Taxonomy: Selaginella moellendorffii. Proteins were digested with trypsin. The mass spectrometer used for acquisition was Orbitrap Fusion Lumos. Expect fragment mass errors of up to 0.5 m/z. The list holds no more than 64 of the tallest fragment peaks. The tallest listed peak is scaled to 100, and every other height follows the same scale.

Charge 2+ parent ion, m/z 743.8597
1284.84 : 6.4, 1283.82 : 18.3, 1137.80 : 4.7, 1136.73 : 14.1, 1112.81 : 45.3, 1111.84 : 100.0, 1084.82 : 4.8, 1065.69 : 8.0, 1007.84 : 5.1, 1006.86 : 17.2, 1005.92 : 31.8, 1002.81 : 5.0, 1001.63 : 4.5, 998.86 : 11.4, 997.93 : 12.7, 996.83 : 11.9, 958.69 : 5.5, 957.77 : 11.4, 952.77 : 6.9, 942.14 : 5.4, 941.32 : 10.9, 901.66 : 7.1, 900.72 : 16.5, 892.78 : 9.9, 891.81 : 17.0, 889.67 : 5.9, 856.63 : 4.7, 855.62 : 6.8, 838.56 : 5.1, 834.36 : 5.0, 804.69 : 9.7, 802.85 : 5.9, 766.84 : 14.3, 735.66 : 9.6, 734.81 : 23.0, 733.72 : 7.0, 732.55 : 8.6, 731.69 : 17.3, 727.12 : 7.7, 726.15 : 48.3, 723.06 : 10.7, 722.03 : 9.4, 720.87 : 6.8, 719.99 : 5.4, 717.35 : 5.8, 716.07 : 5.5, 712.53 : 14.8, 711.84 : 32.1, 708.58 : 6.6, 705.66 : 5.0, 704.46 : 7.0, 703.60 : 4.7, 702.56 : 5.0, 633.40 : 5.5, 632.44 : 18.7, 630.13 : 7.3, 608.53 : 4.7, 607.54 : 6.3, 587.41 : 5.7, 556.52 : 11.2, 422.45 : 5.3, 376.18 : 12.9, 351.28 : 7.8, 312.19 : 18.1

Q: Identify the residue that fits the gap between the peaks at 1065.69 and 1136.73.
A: Peak-to-peak difference 71.04; matches alanine (A), residue mass 71.04.

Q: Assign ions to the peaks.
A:
y12	1111.84
y12 M+1	1112.81
y6	632.44
b15	1283.82
y9	900.72
b14	1136.73
y10	957.77
y12++	556.52
b13	1065.69
y3	351.28
y13++	630.13
y9 M+1	901.66
b11	855.62
b15 M+1	1284.84
b8	587.41
y10 M+1	958.69
y6 M+1	633.40
y4	422.45
b11-NH3	838.56
b11 M+1	856.63
b14 M+1	1137.80

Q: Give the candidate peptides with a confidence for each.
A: GGGGM(ox)PGGPGNPLAFGK
Assignment confidence: very high

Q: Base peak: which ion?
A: m/z 1111.84 corresponds to y12, i.e. the last 12 residues (PGGPGNPLAFGK), charge 1+.

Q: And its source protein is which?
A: AAA+ ATPase domain-containing protein (SELMODRAFT_185567, D8T5C2), residues 196 to 212 (shared; other genes: 1).

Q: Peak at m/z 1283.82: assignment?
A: The signal at m/z 1283.82 is annotated b15: the first 15 residues (GGGGMPGGPGNPLAF), charge 1+.

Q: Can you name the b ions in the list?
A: b8, b11, b13, b14 and b15.